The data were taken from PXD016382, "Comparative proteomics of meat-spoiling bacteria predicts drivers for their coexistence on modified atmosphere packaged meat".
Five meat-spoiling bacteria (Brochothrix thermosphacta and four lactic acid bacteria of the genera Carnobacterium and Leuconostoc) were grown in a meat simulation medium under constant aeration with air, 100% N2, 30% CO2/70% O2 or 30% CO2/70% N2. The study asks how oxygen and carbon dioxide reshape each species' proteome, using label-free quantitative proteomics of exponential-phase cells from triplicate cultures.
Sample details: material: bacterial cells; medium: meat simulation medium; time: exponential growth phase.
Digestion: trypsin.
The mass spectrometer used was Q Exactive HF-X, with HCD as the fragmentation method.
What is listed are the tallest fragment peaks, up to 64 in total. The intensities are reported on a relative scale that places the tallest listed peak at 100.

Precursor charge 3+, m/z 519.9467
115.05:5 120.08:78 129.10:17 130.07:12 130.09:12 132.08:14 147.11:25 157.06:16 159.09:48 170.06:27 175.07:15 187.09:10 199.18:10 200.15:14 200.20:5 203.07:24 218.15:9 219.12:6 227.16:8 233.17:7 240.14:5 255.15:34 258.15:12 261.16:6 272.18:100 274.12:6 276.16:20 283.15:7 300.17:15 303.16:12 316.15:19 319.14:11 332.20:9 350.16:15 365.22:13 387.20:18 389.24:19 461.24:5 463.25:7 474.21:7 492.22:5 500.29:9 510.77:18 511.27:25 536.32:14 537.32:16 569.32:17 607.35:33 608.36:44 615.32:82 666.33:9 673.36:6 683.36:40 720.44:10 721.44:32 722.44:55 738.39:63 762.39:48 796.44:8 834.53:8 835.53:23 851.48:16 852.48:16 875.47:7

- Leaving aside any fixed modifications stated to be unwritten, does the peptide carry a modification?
  No, none to report.

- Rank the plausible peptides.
  RTEIDFLNGFFAK
Match probability: 99%
Could also be: none close

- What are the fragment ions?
  147.11  y1
218.15  y2
365.22  y3
569.32  y5
683.36  y6
796.44  y7
387.20  b3
500.29  b4
615.32  b5
762.39  b6
875.47  b7
129.10  y1-18
130.09  y1-17
666.33  y6-17
120.08  immonium F
Looks chimeric with: WIMAFLEK [z=2] - y2 276.16, b2 300.17, y3 389.24, y4 536.32, y5 607.35, y6 738.39, y7 851.48